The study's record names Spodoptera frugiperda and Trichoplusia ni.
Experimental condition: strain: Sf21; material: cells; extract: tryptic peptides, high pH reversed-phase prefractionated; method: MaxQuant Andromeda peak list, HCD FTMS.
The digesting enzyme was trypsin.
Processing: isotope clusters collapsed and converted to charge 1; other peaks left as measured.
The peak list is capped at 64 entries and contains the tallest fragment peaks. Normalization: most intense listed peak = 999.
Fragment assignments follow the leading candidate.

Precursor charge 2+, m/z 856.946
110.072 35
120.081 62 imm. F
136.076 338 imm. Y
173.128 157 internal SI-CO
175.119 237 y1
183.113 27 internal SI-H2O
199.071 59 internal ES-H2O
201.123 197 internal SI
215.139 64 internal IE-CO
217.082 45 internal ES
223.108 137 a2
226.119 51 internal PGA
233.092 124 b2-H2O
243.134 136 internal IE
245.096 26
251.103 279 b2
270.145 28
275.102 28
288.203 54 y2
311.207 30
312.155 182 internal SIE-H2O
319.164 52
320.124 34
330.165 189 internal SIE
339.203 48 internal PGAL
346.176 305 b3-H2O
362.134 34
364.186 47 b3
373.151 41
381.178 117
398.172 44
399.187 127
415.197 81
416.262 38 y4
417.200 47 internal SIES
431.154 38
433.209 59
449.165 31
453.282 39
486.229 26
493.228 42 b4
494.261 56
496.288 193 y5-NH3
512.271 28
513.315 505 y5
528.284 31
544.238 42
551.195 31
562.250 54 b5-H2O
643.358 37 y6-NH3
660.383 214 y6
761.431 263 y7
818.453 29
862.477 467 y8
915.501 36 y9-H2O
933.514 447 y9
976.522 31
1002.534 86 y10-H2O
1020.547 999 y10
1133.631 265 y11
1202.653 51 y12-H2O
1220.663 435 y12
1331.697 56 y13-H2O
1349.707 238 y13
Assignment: YSIESLSATTFPGALR, very high, 99%
Mods: none
Elemental formula: C77H121N19O25
Explained intensity: 87%
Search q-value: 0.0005
Stretches of unproven order: Y1-S2, G13-A14